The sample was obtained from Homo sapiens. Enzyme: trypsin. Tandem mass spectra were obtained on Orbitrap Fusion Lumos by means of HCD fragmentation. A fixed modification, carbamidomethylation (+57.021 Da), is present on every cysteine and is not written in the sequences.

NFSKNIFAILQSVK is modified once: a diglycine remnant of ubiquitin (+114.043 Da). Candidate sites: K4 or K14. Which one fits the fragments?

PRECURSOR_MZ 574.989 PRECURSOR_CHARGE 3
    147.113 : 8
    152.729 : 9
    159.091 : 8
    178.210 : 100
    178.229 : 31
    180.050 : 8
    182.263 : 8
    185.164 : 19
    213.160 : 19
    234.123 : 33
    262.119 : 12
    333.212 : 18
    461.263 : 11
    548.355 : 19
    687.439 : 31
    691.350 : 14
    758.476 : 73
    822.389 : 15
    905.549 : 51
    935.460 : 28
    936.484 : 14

The site of modification is K4; the peptide is NFSK[+114.0429]NIFAILQSVK. On the basis of y(6) at 687.439, y(7) at 758.476 and y(8) at 905.549, the site that fits is K4, not K14.

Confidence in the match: 99%
Interpreted peaks:
m/z 147.113: y(1)
m/z 333.212: y(3)
m/z 461.263: y(4)
m/z 687.439: y(6)
m/z 758.476: y(7)
m/z 905.549: y(8)
m/z 262.119: b(2)
m/z 234.123: a(2)